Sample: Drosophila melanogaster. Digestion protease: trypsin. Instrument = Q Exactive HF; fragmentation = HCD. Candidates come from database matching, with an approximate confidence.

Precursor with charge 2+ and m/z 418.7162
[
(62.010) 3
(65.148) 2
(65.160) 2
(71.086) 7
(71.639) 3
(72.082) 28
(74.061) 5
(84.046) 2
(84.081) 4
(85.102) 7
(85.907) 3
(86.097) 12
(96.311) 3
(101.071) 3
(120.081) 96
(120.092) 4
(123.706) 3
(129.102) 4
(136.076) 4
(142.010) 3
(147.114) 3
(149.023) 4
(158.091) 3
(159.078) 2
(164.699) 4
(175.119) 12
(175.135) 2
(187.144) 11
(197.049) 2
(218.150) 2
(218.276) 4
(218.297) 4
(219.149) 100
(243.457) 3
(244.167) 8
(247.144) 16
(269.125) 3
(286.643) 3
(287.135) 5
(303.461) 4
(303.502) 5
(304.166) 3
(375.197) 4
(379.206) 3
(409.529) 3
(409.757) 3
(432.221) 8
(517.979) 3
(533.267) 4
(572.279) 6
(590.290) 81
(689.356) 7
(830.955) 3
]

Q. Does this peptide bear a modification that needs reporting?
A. None.

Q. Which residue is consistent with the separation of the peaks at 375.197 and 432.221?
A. Difference 57.024, in line with glycine (G) (residue mass 57.021).

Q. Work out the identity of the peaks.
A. y1 at 175.119, y3 at 375.197, y4 at 432.221, y6 at 590.290, y7 at 689.356, b2 at 247.144, b3 at 304.166, b6 at 533.267, y1-NH3 at 158.091, y2-NH3 at 287.135, y6-H2O at 572.279, y6-H2O++ at 286.643, a2 at 219.149, internal GT at 159.078, imm. V at 72.082, imm. T at 74.061, imm. E-H2O at 84.046, imm. F at 120.081

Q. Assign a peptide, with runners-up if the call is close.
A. FVGTGAER, probability 99%

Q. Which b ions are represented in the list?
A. b2, b3 and b6.

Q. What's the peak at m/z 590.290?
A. Peak m/z 590.290 -> y6: the last 6 residues (GTGAER), charge 1+.